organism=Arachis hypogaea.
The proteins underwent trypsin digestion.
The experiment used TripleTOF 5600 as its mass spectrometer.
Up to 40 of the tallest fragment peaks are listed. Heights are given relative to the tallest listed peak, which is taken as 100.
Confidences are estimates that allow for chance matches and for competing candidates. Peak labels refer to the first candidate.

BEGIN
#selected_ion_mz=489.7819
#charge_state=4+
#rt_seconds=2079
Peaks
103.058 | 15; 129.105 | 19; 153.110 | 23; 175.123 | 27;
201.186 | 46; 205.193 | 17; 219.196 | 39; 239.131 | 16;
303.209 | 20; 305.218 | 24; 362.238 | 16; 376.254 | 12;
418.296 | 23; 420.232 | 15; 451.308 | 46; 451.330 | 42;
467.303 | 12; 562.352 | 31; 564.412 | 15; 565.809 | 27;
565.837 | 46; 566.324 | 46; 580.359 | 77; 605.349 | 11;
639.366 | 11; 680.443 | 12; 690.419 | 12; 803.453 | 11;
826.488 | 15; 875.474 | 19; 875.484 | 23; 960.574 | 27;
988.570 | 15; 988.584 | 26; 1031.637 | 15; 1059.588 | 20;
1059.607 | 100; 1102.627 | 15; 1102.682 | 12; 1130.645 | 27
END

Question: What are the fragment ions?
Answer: y(2)+ (580.359) | y(4)+ (826.488) | b(1)+ (420.232) | b(5)+ (875.484) | b(6)+ (988.570) | b(7)+ (1059.607) | b(8)+ (1130.645) | b(8)++ (565.837) | b(9)++ (639.366) | y(2)-H2O+ (562.352) | a(6)+ (960.574)

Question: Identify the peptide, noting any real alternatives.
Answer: [+304.2054]-DRLEGLAAFVEK[+304.2054] (99%)

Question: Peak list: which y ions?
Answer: y2 and y4.

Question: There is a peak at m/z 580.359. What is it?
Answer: Peak m/z 580.359 -> y(2)+: the last 2 residues (EK), charge 1+.